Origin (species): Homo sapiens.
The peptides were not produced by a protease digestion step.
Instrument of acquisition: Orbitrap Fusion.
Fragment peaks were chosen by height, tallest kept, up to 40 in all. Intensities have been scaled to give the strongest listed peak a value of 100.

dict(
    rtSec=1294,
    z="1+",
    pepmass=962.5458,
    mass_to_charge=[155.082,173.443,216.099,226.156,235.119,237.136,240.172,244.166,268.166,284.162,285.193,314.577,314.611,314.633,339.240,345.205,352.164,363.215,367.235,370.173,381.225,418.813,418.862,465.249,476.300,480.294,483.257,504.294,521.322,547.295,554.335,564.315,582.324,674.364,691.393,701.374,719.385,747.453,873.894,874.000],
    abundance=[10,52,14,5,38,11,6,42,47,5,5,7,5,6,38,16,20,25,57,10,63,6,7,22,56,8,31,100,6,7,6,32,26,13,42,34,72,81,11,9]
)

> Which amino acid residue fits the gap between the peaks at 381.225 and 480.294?
That is a gap of 99.069, so it matches valine (V) (residue mass 99.068).

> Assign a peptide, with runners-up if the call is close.
1. SQPGLVHPK (prob. 99%)

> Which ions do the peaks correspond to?
int(PG) (155.08) | b2 (216.10) | y2-H2O (226.16) | int(HP) (235.12) | int(VH) (237.14) | y2 (244.17) | int(PGL) (268.17) | b4-H2O (352.16) | y3-H2O (363.22) | int(PGLV) (367.24) | b4 (370.17) | y3 (381.23) | b5-H2O (465.25) | y4 (480.29) | b5 (483.26) | int(PGLVH) (504.29) | a6 (554.34) | b6-H2O (564.32) | b6 (582.32) | a7 (691.39) | b7-H2O (701.37) | b7 (719.39) | y7 (747.45)

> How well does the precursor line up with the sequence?
The theoretical value, m/z 962.5418, yields a relative error of +4.2 ppm.

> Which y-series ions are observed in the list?
y2, y3, y4 and y7.

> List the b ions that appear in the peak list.
b2, b4, b5, b6 and b7.

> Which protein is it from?
Delta(24)-sterol reductase (DHCR24, Q15392), residues 419 to 427.